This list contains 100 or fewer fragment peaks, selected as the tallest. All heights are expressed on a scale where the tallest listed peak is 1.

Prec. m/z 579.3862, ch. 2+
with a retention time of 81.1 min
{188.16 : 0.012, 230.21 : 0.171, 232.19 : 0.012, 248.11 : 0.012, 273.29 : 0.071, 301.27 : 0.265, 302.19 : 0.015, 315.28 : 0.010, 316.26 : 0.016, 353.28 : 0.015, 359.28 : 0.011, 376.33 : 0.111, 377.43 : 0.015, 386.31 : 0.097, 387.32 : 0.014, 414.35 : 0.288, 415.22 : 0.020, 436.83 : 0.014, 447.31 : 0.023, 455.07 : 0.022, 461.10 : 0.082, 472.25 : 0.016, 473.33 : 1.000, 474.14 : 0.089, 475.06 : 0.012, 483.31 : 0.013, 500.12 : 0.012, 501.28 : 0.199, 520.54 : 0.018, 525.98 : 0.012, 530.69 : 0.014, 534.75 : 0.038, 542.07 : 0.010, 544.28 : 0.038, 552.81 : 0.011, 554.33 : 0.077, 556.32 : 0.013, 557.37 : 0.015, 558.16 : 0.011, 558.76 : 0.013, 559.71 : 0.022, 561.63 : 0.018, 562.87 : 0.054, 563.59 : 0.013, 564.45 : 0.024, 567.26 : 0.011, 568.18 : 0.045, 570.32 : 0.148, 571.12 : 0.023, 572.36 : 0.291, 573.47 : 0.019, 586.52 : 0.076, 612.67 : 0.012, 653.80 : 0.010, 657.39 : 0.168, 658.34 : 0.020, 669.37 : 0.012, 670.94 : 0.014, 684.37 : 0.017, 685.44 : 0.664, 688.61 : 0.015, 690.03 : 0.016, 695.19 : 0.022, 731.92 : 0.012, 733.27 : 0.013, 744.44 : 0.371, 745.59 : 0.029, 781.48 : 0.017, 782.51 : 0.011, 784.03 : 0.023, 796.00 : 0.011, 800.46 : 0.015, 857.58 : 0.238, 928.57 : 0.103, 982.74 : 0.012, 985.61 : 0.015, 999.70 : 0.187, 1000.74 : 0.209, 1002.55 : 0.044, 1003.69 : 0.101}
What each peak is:
mz,ion
376.33,y1
586.52,y3
657.39,y4
744.44,y5
857.58,y6
301.27,b1
414.35,b2
501.28,b3
572.36,b4
685.44,b5
554.33,b4-H2O
273.29,a1
386.31,a2
544.28,a4
473.33,y2 or a3
570.32,precursor-H2O++
377.43,y1 isotope
415.22,b2 isotope
573.47,b4 isotope
658.34,y4 isotope
745.59,y5 isotope
Sequence: (tmt)-AISALPK(tmt) - secure
Chemical formula: C48[13C]8H98N10[15N]2O13; Calculated mass: 1156.7585 Da; Mass error: -0.6 ppm; Bonds covered: 6 of 6

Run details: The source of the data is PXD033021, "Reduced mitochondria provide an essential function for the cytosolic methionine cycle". The sample was taken from Paratrimastix pyriformis. Sample details: material: cells; tmt channels: differential centrifugation subcellular fractions (LOPIT). The sample was digested using trypsin. Spectra from Orbitrap Fusion, fragmentation method CID. Fragment m/z values are accurate only to about 0.5.